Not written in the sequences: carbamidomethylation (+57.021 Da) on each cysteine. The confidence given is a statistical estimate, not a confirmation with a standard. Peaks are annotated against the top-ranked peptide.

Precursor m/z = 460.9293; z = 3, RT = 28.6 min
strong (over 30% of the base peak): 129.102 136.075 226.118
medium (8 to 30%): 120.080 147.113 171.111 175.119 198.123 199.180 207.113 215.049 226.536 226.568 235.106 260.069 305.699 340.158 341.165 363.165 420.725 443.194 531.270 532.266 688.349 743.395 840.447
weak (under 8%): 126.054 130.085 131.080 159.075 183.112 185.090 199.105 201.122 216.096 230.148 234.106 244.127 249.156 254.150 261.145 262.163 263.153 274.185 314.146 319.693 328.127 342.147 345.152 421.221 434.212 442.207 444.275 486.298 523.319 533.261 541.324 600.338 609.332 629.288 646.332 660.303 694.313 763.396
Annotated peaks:
* 147.113 = y1
* 646.332 = y5
* 743.395 = y6
* 840.447 = y7
* 420.725 = y7 2+
* 199.105 = b2
* 541.324 = b5
* 319.693 = b6 2+
* 129.102 = y1-H2O
* 130.085 = y1-NH3
* 523.319 = b5-H2O
* 262.163 = b5-H2O 2+
* 609.332 = b11-NH3 2+
* 171.111 = a2
Putative peptide: PTTKLPPEEQLK - 90%
Formula: C62H105N15O20; Share of listed intensity explained: 24%; Backbone bonds with an ion: 5 of 11; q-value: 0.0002

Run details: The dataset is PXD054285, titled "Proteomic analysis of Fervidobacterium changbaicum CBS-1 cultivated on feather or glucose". Source species: Fervidobacterium changbaicum. Recorded for this sample: strain: CBS-1; genome: CP026721. The proteins underwent trypsin digestion. Instrument used: Orbitrap Exploris 480.